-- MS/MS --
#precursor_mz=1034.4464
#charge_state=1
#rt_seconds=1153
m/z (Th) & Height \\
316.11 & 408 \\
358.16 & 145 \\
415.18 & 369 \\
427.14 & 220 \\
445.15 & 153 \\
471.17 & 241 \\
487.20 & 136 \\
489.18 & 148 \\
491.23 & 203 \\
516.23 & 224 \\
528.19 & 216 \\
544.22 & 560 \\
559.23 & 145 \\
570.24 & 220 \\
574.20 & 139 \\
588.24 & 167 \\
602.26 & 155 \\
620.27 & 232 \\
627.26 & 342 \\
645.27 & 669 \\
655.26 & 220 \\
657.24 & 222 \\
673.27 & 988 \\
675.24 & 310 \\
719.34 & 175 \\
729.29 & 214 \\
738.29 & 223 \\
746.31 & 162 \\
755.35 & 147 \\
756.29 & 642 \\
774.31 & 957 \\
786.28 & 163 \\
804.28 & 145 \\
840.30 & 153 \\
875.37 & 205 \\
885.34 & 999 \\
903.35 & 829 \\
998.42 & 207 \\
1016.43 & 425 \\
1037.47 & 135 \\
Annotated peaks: 316.11 [b(3)], 358.16 [int EEV], 415.18 [b(4)], 487.20 [int EEVE], 489.18 [int EETE], 491.23 [y(4)], 516.23 [a(5)], 544.22 [b(5)], 602.26 [y(5)-H2O], 620.27 [y(5)], 645.27 [a(6)], 655.26 [b(6)-H2O], 673.27 [b(6)], 719.34 [y(6)], 746.31 [a(7)], 756.29 [b(7)-H2O], 774.31 [b(7)], 885.34 [b(8)-H2O], 903.35 [b(8)], 1016.43 [p-H2O]
Match: GEEVEETEL
How sure: 99%
Modified residues: none
Calculated mass: 1033.4452 Da
Precursor mass error: -5.8 ppm
Intensity explained: 69%
Bond coverage: 6 of 8
Source protein: DNA damage-binding protein 1 (DDB1, Q16531)
Protein positions: 440-448
Observed mass: 1033.439 Da
Residues the ladder does not order: G1-E3

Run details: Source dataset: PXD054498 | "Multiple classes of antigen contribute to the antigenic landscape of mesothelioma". The biological material was derived from Homo sapiens. Recorded for this sample: material: pleural effusion cells; clinical group: epithelioid malignant pleural mesothelioma; extract: HLA class I peptides (W6/32 immunoprecipitation). Peptides analyzed as is, no protease digest. What were the spectra measured on? Bruker Daltonics timsTOF series.